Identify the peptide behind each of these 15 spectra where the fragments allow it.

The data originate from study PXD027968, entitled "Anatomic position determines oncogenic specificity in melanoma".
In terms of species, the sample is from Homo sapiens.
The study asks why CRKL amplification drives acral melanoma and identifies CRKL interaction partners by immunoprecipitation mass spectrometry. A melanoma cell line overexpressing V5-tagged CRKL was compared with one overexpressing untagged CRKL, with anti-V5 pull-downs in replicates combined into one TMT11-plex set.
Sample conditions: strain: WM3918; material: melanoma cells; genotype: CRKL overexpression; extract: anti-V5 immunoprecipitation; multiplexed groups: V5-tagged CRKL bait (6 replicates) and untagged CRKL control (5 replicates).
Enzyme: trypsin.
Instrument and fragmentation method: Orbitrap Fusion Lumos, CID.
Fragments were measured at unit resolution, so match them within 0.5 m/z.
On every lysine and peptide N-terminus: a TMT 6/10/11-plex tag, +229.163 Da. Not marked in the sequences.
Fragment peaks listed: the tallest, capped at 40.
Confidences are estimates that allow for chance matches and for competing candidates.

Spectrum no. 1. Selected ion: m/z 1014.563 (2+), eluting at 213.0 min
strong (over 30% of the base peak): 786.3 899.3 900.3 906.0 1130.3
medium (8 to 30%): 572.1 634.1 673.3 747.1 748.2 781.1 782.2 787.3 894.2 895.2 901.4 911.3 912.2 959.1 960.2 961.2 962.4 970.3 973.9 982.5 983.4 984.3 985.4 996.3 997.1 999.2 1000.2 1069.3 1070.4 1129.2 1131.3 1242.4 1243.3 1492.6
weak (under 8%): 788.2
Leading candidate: LNDTLLLGPDPLGNFLS
Reliability: 0.60
Competing matches: anything else, 0.40
Ions assigned: 572.1 -> b3+, 747.1 -> y7+, 786.3 -> b5+, 787.3 -> b5+ iso1, 899.3 -> b6+, 999.2 -> y10-NH3+, 1000.2 -> y10-NH3+ iso1, 1069.3 -> b8+, 1129.2 -> y11+, 1242.4 -> y12+

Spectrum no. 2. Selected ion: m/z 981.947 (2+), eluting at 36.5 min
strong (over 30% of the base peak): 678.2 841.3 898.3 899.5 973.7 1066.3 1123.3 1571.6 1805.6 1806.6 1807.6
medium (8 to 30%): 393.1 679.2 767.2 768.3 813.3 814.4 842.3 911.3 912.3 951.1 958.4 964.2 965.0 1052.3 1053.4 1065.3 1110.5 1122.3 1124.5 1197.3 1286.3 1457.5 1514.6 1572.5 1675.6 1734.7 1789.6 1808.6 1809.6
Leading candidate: YGGGNYGPGGSGGSGGYGGR
Reliability: 0.90
Ions assigned: 393.1 -> b1+, 678.2 -> b5+, 767.2 -> y9+, 813.3 -> a6+, 841.3 -> b6+, 898.3 -> b7+, 911.3 -> y11+, 973.7 -> prec-NH3++, 1052.3 -> b9+, 1065.3 -> y13+, 1122.3 -> y14+

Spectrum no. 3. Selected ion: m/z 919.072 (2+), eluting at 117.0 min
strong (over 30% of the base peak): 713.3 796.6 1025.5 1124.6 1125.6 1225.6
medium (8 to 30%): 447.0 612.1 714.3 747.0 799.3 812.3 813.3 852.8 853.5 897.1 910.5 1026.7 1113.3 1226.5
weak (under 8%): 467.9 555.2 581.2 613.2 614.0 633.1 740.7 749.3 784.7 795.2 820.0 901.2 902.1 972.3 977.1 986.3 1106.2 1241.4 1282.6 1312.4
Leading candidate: QLASGLLLVTGPLVLN
Reliability: 0.90
Ions assigned: 555.2 -> y5+, 612.1 -> y6+ or b4-NH3+, 713.3 -> y7+, 714.3 -> y7+ iso1, 799.3 -> b6+, 812.3 -> y8+, 813.3 -> y8+ iso1, 1025.5 -> b8+, 1026.7 -> b8+ iso1, 1124.6 -> b9+, 1125.6 -> b9+ iso1, 1225.6 -> b10+, 1226.5 -> b10+ iso1, 1282.6 -> b11+

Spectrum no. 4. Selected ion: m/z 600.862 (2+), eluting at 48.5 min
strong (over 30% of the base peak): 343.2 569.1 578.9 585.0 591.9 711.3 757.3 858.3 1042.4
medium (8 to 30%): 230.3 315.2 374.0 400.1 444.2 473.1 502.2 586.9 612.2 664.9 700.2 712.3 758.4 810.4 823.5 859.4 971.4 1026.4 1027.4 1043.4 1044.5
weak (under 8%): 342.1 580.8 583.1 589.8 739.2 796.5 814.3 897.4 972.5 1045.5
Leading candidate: ITPAVVSER
Reliability: 0.99
Ions assigned: 315.2 -> a1+, 343.2 -> b1+, 374.0 -> y3-NH3+, 444.2 -> b2+, 473.1 -> y4-NH3+, 591.9 -> prec-H2O++, 612.2 -> b4+, 711.3 -> b5+, 712.3 -> b5+ iso1, 739.2 -> y7-H2O+, 757.3 -> y7+, 758.4 -> y7+ iso1, 810.4 -> b6+, 858.3 -> y8+, 859.4 -> y8+ iso1, 897.4 -> b7+, 1026.4 -> b8+, 1027.4 -> b8+ iso1

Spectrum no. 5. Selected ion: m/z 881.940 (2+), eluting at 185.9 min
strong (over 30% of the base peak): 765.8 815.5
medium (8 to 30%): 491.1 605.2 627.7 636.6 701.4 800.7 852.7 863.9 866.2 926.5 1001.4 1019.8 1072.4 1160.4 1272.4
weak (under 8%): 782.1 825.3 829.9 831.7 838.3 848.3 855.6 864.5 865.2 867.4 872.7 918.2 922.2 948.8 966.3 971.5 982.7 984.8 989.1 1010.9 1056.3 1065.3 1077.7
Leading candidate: GFGFVTYATVEEVD
Reliability: 0.80
Competing matches: anything else, 0.20
Ions assigned: 491.1 -> y4+ or b3+, 838.3 -> b6+, 872.7 -> prec-H2O++, 1001.4 -> b7+, 1072.4 -> b8+, 1272.4 -> y11+

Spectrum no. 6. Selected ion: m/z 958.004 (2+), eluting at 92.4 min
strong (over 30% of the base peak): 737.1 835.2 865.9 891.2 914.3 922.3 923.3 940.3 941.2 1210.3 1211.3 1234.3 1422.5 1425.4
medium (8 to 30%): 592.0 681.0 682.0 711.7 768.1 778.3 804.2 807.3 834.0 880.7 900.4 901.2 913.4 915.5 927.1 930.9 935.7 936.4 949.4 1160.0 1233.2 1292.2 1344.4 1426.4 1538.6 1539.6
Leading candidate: FIGGLSFETTEESLR
Reliability: 0.60
Competing matches: anything else, 0.40
Ions assigned: 804.2 -> b6+, 835.2 -> y7+, 1425.4 -> y13+, 1426.4 -> y13+ iso1, 1538.6 -> y14+, 1539.6 -> y14+ iso1

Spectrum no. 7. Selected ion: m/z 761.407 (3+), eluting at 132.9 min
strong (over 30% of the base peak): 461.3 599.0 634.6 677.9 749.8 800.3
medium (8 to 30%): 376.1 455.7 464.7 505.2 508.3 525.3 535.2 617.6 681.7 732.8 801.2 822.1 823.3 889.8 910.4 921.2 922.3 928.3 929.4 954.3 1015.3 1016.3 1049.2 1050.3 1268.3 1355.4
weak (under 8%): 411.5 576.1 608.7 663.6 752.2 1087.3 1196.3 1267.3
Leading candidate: STGEAFVQFASQE[Dehydrated]IAEK
Reliability: 0.80
Competing matches: anything else, 0.20
Ions assigned: 376.1 -> y1+, 411.5 -> b6++, 461.3 -> b7++, 464.7 -> y6++, 505.2 -> y2+, 508.3 -> y7++, 525.3 -> b8++, 576.1 -> y3+, 599.0 -> b9++, 617.6 -> y9++, 634.6 -> b10++, 677.9 -> b11++, 681.7 -> y10++, 732.8 -> b12-H2O++, 800.3 -> y5+, 822.1 -> b6+, 889.8 -> b15++, 910.4 -> y6-H2O+, 921.2 -> b7+, 922.3 -> b7+ iso1, 928.3 -> y6+, 929.4 -> y6+ iso1, 954.3 -> b16++, 1015.3 -> y7+, 1049.2 -> b8+, 1050.3 -> b8+ iso1, 1196.3 -> b9+, 1267.3 -> b10+

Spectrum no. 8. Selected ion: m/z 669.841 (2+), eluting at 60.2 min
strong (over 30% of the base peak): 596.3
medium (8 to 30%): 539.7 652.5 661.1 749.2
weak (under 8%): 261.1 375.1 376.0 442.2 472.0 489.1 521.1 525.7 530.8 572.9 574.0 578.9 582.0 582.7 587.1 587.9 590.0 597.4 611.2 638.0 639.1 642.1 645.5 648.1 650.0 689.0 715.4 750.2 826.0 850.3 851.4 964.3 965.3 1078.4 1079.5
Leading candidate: YQEVTNNLE
Reliability: 0.99
Ions assigned: 489.1 -> y4+, 590.0 -> y5+, 689.0 -> y6+, 749.2 -> b4+, 750.2 -> b4+ iso1, 850.3 -> b5+, 851.4 -> b5+ iso1, 964.3 -> b6+, 965.3 -> b6+ iso1, 1078.4 -> b7+, 1079.5 -> b7+ iso1

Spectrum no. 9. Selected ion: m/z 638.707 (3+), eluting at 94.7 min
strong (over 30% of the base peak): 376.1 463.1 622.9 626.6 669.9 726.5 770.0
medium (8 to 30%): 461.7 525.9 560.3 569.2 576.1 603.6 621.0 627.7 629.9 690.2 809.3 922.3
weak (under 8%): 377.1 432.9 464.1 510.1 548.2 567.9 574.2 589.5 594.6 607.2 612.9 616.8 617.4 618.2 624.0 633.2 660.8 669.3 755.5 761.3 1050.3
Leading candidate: E[Dehydrated]QQIVIQSSGGLSK
Reliability: 0.85
Competing matches: anything else, 0.15
Ions assigned: 376.1 -> y1+, 377.1 -> y1+ iso1, 461.7 -> b6++, 463.1 -> y2+, 464.1 -> y2+ iso1, 525.9 -> b7++, 560.3 -> b8-H2O++, 569.2 -> b8++ or a3+, 576.1 -> y3+, 603.6 -> b9-H2O++, 612.9 -> b9++, 633.2 -> y4+, 660.8 -> b11-H2O++, 669.9 -> b11++, 690.2 -> y5+, 726.5 -> b12++, 770.0 -> b13++, 809.3 -> b5+, 922.3 -> b6+, 1050.3 -> b7+

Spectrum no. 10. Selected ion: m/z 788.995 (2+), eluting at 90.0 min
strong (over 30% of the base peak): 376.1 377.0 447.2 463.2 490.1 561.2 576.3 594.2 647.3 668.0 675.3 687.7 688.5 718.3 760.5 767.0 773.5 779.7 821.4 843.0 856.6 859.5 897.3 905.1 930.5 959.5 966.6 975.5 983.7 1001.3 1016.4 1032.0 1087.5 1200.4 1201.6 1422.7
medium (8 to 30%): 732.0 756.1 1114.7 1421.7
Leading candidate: FLAGGIAAAISK
Reliability: 0.99
Ions assigned: 376.1 -> y1+, 377.0 -> b1+, 463.2 -> y2+, 490.1 -> b2+, 561.2 -> b3+, 576.3 -> y3+, 647.3 -> y4+, 675.3 -> b5+, 718.3 -> y5+, 779.7 -> prec-H2O++, 859.5 -> b7+, 930.5 -> b8+, 959.5 -> y8+, 1001.3 -> b9+, 1016.4 -> y9+, 1087.5 -> y10+, 1114.7 -> b10+, 1200.4 -> y11+, 1201.6 -> b11+

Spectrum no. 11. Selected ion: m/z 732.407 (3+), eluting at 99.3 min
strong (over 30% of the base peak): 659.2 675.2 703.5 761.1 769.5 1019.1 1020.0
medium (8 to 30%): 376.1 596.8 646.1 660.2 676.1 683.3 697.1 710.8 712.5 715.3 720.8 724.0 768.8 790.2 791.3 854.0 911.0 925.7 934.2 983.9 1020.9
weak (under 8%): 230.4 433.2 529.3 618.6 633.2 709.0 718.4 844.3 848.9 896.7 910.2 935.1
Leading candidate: VQSDGQIVLVDDWIK + a sodium ion in place of a proton (+21.982 Da) (site open)
Reliability: 0.40
Competing matches: anything else, 0.60
Ions assigned: 376.1 -> y1+, 659.2 -> b4+, 660.2 -> b4+ iso1, 675.2 -> y3+, 703.5 -> b11++, 761.1 -> b12++, 768.8 -> y11++, 790.2 -> y4+, 791.3 -> y4+ iso1, 844.3 -> b6+, 854.0 -> b13++, 911.0 -> b14++, 934.2 -> y14++

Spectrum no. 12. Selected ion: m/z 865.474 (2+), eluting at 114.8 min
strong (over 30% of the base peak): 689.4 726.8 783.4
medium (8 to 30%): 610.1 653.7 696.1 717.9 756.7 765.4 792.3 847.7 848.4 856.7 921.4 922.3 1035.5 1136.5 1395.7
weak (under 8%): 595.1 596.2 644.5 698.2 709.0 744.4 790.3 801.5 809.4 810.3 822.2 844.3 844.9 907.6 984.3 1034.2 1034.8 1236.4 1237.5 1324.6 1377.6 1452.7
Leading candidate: QFGFIVLTTSAGIM[Oxidation]
Reliability: 0.85
Competing matches: anything else, 0.15
Ions assigned: 595.1 -> y6+, 696.1 -> y7+, 809.4 -> y8+, 822.2 -> b5+, 921.4 -> b6+, 1236.4 -> b9+, 1377.6 -> b11-NH3+

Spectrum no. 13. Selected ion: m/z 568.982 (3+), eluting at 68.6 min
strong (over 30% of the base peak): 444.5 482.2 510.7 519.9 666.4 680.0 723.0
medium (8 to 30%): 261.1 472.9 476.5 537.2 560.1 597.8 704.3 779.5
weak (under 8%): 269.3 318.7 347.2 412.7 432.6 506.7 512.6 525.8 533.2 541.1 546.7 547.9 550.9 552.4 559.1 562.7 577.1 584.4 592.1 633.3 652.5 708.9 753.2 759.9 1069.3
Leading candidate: IGHVGMQIEHIIE
Reliability: 0.99
Ions assigned: 261.1 -> y2+, 269.3 -> b3++, 318.7 -> b4++, 347.2 -> b5++, 412.7 -> b6++, 444.5 -> b10+++, 476.5 -> b7++ or b11-H2O+++, 482.2 -> b11+++, 506.7 -> y8++, 519.9 -> b12+++, 537.2 -> b3+, 597.8 -> b9++, 666.4 -> b10++, 723.0 -> b11++, 753.2 -> y6+, 779.5 -> b12++

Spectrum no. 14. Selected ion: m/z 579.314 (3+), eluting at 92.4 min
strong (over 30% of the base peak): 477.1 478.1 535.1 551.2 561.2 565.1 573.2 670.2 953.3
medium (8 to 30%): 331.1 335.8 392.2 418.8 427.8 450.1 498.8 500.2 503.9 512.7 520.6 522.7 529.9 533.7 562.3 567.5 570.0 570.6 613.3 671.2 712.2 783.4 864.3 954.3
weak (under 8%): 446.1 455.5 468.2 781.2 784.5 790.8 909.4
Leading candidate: VGNLGLATS[Dehydrated]FFNER
Reliability: 0.75
Competing matches: VGNLGLAT[Dehydrated]SFFNER, 0.15
The doubt is over which residue is modified.
Ions assigned for the first candidate: 418.8 -> b7-H2O++, 427.8 -> b7++, 468.2 -> y8-H2O++, 477.1 -> y8++, 478.1 -> b8++, 500.2 -> b3+, 503.9 -> b9-H2O++, 512.7 -> b9++, 533.7 -> y9++, 565.1 -> y4+, 573.2 -> prec-H2O+++, 613.3 -> b4+, 670.2 -> b5+, 671.2 -> b5+ iso1, 712.2 -> y5+, 781.2 -> y6+, 783.4 -> b6+, 784.5 -> b6+ iso1, 864.3 -> y7-H2O+, 953.3 -> y8+, 954.3 -> y8+ iso1

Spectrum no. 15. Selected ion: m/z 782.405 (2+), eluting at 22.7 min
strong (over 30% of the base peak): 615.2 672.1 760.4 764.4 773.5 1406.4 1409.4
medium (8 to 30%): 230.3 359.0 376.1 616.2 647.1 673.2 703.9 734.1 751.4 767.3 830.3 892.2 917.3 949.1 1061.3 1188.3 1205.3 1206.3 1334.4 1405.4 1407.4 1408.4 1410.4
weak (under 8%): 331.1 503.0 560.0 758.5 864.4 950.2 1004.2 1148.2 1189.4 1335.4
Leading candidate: EGSGSSGTGE[Dehydrated]QK
Reliability: 0.85
Competing matches: anything else, 0.15
Ions assigned: 331.1 -> a1+, 359.0 -> b1+, 376.1 -> y1+, 503.0 -> b3+, 560.0 -> b4+, 615.2 -> y3+, 616.2 -> y3+ iso1, 647.1 -> b5+, 672.1 -> y4+, 673.2 -> y4+ iso1, 734.1 -> b6+, 773.5 -> prec-H2O++, 830.3 -> y6+, 892.2 -> b8+, 917.3 -> y7+, 949.1 -> b9+, 950.2 -> b9+ iso1, 1004.2 -> y8+, 1061.3 -> y9+, 1188.3 -> b11+, 1189.4 -> b11+ iso1, 1205.3 -> y11+, 1206.3 -> y11+ iso1